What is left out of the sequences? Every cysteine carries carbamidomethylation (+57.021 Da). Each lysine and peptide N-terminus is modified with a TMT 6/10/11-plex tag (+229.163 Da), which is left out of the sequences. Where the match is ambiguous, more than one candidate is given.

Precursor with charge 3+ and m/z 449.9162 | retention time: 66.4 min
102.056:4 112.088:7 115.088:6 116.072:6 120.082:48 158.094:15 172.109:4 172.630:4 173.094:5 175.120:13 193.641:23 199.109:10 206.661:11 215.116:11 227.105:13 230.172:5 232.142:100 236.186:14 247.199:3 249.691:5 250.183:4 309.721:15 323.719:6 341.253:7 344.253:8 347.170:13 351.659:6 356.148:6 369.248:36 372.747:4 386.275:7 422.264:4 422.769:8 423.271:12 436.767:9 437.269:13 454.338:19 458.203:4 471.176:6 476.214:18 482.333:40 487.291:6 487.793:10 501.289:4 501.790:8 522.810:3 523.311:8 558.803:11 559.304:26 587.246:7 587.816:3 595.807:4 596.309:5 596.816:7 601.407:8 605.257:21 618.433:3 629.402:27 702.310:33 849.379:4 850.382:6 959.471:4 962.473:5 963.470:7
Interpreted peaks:
y1 +R 175.120
y2 +G 232.142
y3 +D 347.170
y4 +E 476.214
y5 +E 605.257
y6 +P 702.310
y6 2+ 351.659
y7 +F 849.379
y8 +L 962.473
b1 +R 386.275
b1 2+ 193.641
b2 2+ +L 250.183
b3 2+ +F 323.719
b5 2+ +PE 436.767
b6 2+ +E 501.289
b7 2+ +D 558.803
y1-NH3 158.094
y2-NH3 215.116
y4-H2O 458.203
y5-H2O 587.246
b2-NH3 482.333
b3-NH3 629.402
a3 618.433
PE-CO internal 199.109
PE internal 227.105
PEE internal 356.148
PEED internal 471.176
immonium E 102.056
immonium R-NH3 112.088
immonium F 120.082
whole tag 230.172
First choice: RLFPEEDGR
Confidence: near certain
Next best: -
Elemental formula: C56[13C]4H95N16[15N]O18
Precursor error: +9.1 ppm
Explained intensity: 63%
Source protein: CRISPR-associated protein, CT1132 family (Dhaf_3938, B8FSG4)
Position in protein: 29-37
Organism: Desulfitobacterium hafniense
Measured neutral mass: 1346.727 Da

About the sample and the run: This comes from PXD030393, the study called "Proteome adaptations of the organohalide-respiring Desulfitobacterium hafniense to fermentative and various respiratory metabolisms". The material is from Desulfitobacterium hafniense DCB-2. Digestion: trypsin. Data were collected with HCD fragmentation on Orbitrap Fusion Lumos.